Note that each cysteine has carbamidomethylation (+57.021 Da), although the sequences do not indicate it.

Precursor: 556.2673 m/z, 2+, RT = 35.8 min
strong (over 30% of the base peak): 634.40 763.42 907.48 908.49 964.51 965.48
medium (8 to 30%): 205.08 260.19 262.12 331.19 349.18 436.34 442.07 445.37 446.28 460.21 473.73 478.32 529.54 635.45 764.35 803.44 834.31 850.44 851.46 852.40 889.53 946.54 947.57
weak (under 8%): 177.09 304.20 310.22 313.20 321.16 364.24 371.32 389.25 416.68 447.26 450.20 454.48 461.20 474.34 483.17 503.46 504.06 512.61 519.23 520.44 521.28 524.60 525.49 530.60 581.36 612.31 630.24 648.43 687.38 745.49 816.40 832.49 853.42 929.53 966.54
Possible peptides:
1) FGGSESTGELK - 99%
Calculated mass: 1110.5193 Da
Precursor error: +0.7 ppm
Backbone bonds with an ion: 8 of 10
Source protein: Hypoxanthine phosphoribosyltransferase (hpt, Q601T4)
Location: 72-82
Identified fragments:
177.09: a2
205.08: b2
260.19: y2
262.12: b3
321.16: a4
331.19: b4-H2O
349.18: b4
371.32: y3-H2O
389.25: y3
445.37: y9-H2O++
446.28: y4
447.26: y4 iso1
450.20: a5
460.21: b5-H2O
461.20: b5-H2O iso1
473.73: y10-H2O++
478.32: b5
634.40: y6
635.45: y6 iso1
648.43: b7-H2O
745.49: y7-H2O
763.42: y7
764.35: y7 iso1
832.49: y8-H2O
834.31: b9-H2O
850.44: y8
851.46: y8 iso1
852.40: b9
853.42: b9 iso1
889.53: y9-H2O
907.48: y9
908.49: y9 iso1
946.54: y10-H2O
964.51: y10

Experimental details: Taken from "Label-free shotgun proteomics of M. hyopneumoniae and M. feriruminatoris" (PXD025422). Organisms in this study: Mesomycoplasma hyopneumoniae 232 and Mycoplasma feriruminatoris. Sample details: strain: 232; material: cells; medium: Hayflick medium without glucose with 0.5% sodium pyruvate; time: 48 h growth. Cleaved with trypsin. Which instrument and fragmentation? LTQ Orbitrap Velos and CID. Fragment m/z values are accurate only to about 0.5.